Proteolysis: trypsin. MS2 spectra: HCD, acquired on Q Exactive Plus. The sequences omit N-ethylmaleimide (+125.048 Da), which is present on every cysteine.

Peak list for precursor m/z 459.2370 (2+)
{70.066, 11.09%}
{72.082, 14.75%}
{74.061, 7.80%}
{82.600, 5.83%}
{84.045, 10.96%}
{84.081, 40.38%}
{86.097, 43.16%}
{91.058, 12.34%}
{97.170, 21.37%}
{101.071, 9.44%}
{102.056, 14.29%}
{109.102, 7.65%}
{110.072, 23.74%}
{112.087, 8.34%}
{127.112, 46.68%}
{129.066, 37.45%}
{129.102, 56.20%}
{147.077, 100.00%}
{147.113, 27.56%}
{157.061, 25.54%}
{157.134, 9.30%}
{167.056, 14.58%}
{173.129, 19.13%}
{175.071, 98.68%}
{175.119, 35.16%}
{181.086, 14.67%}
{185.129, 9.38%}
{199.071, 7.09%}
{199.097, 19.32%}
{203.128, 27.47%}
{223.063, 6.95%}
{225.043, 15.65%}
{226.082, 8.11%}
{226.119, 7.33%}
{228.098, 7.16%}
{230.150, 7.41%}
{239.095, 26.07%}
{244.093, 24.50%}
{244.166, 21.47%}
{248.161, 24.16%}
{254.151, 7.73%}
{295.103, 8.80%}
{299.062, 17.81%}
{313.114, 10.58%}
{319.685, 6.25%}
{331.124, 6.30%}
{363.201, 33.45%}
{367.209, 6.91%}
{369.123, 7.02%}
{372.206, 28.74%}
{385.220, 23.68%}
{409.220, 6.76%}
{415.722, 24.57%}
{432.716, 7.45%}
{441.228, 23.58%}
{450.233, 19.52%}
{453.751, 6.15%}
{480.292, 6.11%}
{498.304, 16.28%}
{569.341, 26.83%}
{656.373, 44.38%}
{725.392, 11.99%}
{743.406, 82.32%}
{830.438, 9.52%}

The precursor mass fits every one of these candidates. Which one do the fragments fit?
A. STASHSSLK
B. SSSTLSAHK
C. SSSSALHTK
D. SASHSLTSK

Which one? C, SSSSALHTK.

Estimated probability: 99%
Assigned peaks:
74.061	imm T
84.081	imm K-NH3
86.097	imm L/I
110.072	imm H
129.102	y1-H2O
147.077	a2
147.113	y1
157.061	b2-H2O
157.134	internal-AL-CO
175.071	b2
185.129	internal-AL
230.150	y2-H2O
244.093	b3-H2O
248.161	y2
319.685	y6-H2O²⁺
331.124	b4-H2O
363.201	y7-H2O²⁺
367.209	y3-H2O
372.206	y7²⁺
385.220	y3
409.220	internal-SALH
415.722	y8²⁺
450.233	precursor-H2O²⁺
480.292	y4-H2O
498.304	y4
569.341	y5
656.373	y6
725.392	y7-H2O
743.406	y7
830.438	y8